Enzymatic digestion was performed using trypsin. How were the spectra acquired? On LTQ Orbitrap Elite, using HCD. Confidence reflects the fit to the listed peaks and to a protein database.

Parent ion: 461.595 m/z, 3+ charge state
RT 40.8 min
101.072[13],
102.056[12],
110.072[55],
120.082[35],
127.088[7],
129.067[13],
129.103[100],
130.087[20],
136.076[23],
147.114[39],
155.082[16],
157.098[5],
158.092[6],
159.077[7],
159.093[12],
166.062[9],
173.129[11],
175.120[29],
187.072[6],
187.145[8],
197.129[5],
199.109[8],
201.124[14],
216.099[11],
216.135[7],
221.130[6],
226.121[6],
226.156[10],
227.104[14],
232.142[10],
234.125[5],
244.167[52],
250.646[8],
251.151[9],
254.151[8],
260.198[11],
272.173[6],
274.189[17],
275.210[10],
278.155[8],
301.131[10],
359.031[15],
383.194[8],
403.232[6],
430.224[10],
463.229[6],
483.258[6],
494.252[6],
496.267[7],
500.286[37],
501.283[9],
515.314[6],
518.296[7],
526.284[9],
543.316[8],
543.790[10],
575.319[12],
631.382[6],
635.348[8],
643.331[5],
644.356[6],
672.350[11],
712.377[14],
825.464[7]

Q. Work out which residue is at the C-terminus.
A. Residue: lysine (K).

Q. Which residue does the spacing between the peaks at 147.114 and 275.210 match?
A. Between the peaks lies a gap of 128.096, matching lysine (K), for which the residue mass is 128.095.

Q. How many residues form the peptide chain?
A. It has 12 residues.

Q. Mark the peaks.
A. {"imm(Q)": 101.072, "imm(E)": 102.056, "y1-H2O": 129.103, "y1-NH3": 130.087, "y1": 147.114, "y4-H2O^2": 250.646, "y2": 275.210, "y4-H2O": 500.286, "y4": 518.296, "y5": 631.382, "y11^2": 635.348}

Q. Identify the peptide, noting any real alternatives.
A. IPGVEQQIQDKK (99%)

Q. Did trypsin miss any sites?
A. 1: after K11.